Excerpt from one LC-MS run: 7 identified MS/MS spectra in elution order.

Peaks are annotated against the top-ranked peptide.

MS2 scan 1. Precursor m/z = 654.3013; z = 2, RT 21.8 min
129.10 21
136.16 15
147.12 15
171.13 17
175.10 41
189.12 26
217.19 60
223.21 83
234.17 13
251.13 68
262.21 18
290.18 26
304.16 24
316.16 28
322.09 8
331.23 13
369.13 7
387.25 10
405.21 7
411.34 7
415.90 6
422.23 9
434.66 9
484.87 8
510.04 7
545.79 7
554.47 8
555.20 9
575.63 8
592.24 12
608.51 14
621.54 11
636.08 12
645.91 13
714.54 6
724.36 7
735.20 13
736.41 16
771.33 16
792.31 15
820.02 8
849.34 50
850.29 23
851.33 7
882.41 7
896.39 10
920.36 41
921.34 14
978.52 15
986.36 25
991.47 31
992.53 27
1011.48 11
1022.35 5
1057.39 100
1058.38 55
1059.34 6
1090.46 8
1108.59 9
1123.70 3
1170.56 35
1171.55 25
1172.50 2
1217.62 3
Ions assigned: [(175.10, "y1"), (262.21, "y2"), (422.23, "y4"), (771.33, "y6"), (986.36, "y8"), (1057.39, "y9"), (1170.56, "y10"), (251.13, "b2"), (322.09, "b3"), (405.21, "y4-NH3"), (882.41, "y7-NH3"), (484.87, "y8-H2O^2"), (304.16, "b3-H2O"), (223.21, "a2"), (136.16, "imm. Y"), (1058.38, "y9 M+1"), (1171.55, "y10 M+1")]
Putative peptide: HLASQYWGCSR
How sure: strong
Also possible: none
Organism: Homo sapiens

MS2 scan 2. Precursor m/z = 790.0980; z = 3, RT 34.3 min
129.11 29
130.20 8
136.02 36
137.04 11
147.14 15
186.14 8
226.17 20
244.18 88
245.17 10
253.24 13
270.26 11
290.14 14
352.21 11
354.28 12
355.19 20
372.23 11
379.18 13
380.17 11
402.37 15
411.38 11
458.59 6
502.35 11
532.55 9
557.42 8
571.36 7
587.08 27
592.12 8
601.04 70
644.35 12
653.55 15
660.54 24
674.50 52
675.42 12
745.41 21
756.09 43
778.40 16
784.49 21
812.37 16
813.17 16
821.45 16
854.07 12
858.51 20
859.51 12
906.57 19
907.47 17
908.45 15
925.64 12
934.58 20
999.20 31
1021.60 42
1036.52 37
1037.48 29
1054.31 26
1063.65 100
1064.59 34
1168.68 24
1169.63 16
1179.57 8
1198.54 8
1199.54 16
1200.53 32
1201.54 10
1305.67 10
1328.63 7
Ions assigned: [(147.14, "y1"), (244.18, "y2"), (372.23, "y3"), (557.42, "y5"), (644.35, "y6"), (745.41, "y7"), (858.51, "y8"), (1021.60, "y9"), (1168.68, "y10"), (1305.67, "y11"), (653.55, "y11^2"), (270.26, "b2"), (821.45, "b8"), (411.38, "b8^2"), (934.58, "b9"), (1063.65, "b10"), (532.55, "b10^2"), (1200.53, "b11"), (601.04, "b11^2"), (674.50, "b12^2"), (756.09, "b13^2"), (812.37, "b14^2"), (999.20, "b18^2"), (129.11, "y1-H2O"), (226.17, "y2-H2O"), (354.28, "y3-H2O"), (355.19, "y3-NH3"), (253.24, "b2-NH3"), (592.12, "b11-H2O^2"), (854.07, "b15-H2O^2"), (1054.31, "b19-H2O^2"), (906.57, "b16^2 or a9"), (784.49, "precursor-H2O^3"), (136.02, "imm. Y"), (859.51, "y8 M+1"), (1064.59, "b10 M+1"), (1169.63, "y10 M+1"), (1201.54, "b11 M+1")]
Putative peptide: LRAPPNATLEHFYLTSGKQPK
How sure: very strong
Also possible: none
Precursor error: +1.0 ppm | Organism: Homo sapiens

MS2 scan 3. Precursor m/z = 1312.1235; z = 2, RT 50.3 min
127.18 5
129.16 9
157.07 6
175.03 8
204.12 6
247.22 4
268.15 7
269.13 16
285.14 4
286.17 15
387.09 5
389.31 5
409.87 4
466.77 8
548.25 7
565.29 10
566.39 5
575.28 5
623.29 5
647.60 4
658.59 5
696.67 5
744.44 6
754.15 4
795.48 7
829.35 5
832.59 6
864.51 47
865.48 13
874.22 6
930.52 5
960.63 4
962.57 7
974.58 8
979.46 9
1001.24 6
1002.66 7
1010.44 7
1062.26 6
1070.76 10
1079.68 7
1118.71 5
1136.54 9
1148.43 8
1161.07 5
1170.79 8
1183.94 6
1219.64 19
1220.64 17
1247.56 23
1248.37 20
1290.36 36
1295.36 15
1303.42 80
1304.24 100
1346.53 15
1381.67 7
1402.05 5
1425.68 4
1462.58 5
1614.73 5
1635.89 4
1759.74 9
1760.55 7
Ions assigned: [(175.03, "y1"), (565.29, "y4"), (864.51, "y7"), (979.46, "y8"), (1614.73, "y14"), (1070.76, "y19^2"), (1247.56, "y22^2"), (286.17, "b2"), (1759.74, "b16"), (157.07, "y1-H2O"), (548.25, "y4-NH3"), (962.57, "y8-NH3"), (268.15, "b2-H2O"), (269.13, "b2-NH3"), (1303.42, "precursor-H2O^2"), (566.39, "y4 M+1"), (865.48, "y7 M+1"), (1760.55, "b16 M+1")]
Putative peptide: ERPTPSLNNNCTTSEDSLVLYNR
How sure: strong
Also possible: none
Organism: Homo sapiens

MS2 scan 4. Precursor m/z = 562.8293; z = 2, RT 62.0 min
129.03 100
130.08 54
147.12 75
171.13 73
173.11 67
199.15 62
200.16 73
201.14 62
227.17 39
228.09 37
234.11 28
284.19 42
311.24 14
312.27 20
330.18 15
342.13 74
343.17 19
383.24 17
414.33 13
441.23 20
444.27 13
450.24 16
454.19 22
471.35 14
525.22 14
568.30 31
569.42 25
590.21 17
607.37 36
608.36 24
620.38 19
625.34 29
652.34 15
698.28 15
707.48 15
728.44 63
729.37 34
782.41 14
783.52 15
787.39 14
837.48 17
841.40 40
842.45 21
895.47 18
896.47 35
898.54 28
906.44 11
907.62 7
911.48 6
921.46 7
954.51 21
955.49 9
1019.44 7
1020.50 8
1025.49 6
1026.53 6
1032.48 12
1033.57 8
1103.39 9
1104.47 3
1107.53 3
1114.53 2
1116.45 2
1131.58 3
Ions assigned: [(147.12, "y1"), (471.35, "y5"), (568.30, "y6"), (625.34, "y7"), (728.44, "y8"), (841.40, "y9"), (954.51, "y10"), (1025.49, "y11"), (171.13, "b2"), (284.19, "b3"), (921.46, "b10"), (129.03, "y1-H2O"), (454.19, "y5-NH3"), (729.37, "y8 M+1"), (842.45, "y9 M+1"), (955.49, "y10 M+1")]
Putative peptide: VALLCGPPGLGK
How sure: strong
Also possible: none
Organism: Homo sapiens

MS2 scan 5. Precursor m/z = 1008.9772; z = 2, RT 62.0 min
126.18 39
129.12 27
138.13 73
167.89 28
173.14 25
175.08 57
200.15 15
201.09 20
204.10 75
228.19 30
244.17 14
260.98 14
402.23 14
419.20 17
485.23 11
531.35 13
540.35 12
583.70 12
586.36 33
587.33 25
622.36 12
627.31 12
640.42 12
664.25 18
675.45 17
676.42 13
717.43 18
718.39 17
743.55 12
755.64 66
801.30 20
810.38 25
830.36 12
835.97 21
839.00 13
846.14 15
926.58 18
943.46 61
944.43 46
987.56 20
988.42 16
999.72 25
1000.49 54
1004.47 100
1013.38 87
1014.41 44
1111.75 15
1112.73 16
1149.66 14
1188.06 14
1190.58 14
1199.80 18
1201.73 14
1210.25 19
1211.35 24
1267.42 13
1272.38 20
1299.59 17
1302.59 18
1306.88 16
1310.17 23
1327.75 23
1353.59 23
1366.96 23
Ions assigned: [(419.20, "y3"), (1004.47, "y9"), (1190.58, "y11"), (1353.59, "y12"), (755.64, "y13^2"), (664.25, "b6"), (1013.38, "b9"), (402.23, "y3-NH3"), (228.19, "b3-H2O"), (810.38, "b7-NH3"), (175.08, "y1 or b2"), (1014.41, "b9 M+1")]
Putative peptide: SSAFDRYADAGTVQEMLR
How sure: strong
Also possible: none
Precursor error: +1.4 ppm | Organism: Homo sapiens

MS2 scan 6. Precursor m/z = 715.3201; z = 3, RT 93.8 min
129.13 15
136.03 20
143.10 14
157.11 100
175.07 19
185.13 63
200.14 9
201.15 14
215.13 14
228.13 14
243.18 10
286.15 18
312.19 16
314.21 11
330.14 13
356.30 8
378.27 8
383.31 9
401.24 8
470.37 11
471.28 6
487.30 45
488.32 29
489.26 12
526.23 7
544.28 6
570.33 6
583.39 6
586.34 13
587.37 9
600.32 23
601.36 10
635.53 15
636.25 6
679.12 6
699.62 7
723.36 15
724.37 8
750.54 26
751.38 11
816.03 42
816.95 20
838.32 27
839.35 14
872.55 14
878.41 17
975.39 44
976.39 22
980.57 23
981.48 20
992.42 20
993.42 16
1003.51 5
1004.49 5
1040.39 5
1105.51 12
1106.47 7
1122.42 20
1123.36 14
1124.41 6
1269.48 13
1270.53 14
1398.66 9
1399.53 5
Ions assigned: [(175.07, "y1"), (723.36, "y6"), (838.32, "y7"), (975.39, "y8"), (1122.42, "y9"), (1269.48, "y10"), (635.53, "y10^2"), (1398.66, "y11"), (699.62, "y11^2"), (750.54, "y12^2"), (816.03, "y13^2"), (544.28, "y13^3"), (872.55, "y14^2"), (980.57, "y16^2"), (185.13, "b2"), (314.21, "b3"), (401.24, "b4"), (157.11, "a2 or y1-H2O"), (286.15, "a3 or y2-H2O"), (724.37, "y6 M+1"), (839.35, "y7 M+1"), (976.39, "y8 M+1"), (1123.36, "y9 M+1"), (1399.53, "y11 M+1")]
Putative peptide: ALESLMTEFFHDCTTNER
How sure: strong
Also possible: none
Organism: Homo sapiens

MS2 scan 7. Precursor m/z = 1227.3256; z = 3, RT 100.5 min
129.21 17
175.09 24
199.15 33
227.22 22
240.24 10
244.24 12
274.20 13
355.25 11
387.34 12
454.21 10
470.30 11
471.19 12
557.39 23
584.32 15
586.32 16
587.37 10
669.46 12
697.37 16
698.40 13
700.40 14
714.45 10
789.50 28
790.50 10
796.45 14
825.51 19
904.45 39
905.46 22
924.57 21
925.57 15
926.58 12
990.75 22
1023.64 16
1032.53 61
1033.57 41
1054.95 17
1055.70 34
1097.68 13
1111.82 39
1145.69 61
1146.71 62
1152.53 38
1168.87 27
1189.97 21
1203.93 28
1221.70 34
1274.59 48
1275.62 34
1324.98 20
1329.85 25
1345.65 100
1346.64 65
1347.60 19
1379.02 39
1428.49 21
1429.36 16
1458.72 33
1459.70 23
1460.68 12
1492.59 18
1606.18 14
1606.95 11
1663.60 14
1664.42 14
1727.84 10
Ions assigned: [(175.09, "y1"), (274.20, "y2"), (387.34, "y3"), (557.39, "y5"), (789.50, "y7"), (904.45, "y8"), (1032.53, "y9"), (1145.69, "y10"), (1274.59, "y11"), (1345.65, "y12"), (1458.72, "y13"), (1379.02, "y24^2"), (1428.49, "y25^2"), (1492.59, "y26^2"), (1606.18, "y29^2"), (1663.60, "y30^2"), (1727.84, "y31^2"), (1189.97, "y32^3"), (227.22, "b2"), (355.25, "b3"), (470.30, "b4"), (584.32, "b6"), (697.37, "b7"), (825.51, "b8"), (924.57, "b9"), (1023.64, "b10"), (1152.53, "b11"), (990.75, "b18^2"), (1111.82, "b20^2"), (1203.93, "b22^2"), (1324.98, "b24^2"), (199.15, "a2"), (669.46, "y6-NH3 or a7"), (1054.95, "b19^2 or b29-H2O^3"), (1221.70, "precursor-H2O^3"), (790.50, "y7 M+1"), (905.46, "y8 M+1"), (925.57, "b9 M+1"), (1033.57, "y9 M+1"), (1275.62, "y11 M+1"), (1346.64, "y12 M+1"), (1459.70, "y13 M+1")]
Putative peptide: ILQDGGLQVVEKQNLSKEELIAELQDCEGLIVR
How sure: strong
Also possible: none
Organism: Homo sapiens

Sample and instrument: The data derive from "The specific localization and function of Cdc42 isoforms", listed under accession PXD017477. This one is from Homo sapiens. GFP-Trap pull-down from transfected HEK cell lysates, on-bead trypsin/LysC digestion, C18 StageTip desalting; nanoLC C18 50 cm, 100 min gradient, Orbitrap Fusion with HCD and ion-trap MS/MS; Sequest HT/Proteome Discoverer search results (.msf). Experimental condition: strain: HEK; material: cell lysate; extract: GFP-Trap immunoprecipitation, on-bead trypsin/LysC digest; time: 2 days after transfection. Proteins were proteolysed with trypsin. Which instrument and fragmentation? Orbitrap Fusion and HCD. Fragment tolerance: 0.5 m/z.